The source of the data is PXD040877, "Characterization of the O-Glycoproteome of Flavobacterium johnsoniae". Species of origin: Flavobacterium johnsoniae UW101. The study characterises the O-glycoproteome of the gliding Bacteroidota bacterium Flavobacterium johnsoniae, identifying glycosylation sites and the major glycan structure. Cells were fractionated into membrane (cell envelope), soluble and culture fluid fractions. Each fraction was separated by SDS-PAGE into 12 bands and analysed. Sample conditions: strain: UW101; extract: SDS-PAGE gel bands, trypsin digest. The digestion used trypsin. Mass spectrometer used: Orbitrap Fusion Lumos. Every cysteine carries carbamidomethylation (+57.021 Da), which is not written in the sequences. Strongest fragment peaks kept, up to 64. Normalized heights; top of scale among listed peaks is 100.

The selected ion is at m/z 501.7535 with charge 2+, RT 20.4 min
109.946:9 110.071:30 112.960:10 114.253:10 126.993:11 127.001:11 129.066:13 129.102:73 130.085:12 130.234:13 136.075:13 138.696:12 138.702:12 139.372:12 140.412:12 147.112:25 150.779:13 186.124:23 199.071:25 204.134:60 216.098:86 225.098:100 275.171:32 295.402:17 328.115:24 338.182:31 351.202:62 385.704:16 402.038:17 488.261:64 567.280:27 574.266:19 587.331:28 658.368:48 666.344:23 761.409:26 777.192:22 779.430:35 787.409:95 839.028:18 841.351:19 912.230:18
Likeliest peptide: TNEAVHFGK (firm)
Formula: C44H67N13O14; Cleavages seen: 7 of 8; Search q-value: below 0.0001; Observed mass: 1001.492 Da
Fragment annotation:
110.071: Imm-H
129.102: y1-H2O
130.085: y1-NH3
147.112: y1
186.124: y2-H2O
199.071: b2-NH3
204.134: y2
216.098: b2
328.115: b3-NH3
351.202: y3
488.261: y4
587.331: y5
658.368: y6
787.409: y7
Looks chimeric with: SHLVYEAGK/2 at m/z 502.26, with b2 225.098, y3 275.171, b3 338.182, y5 567.280, y6 666.344, y7 779.430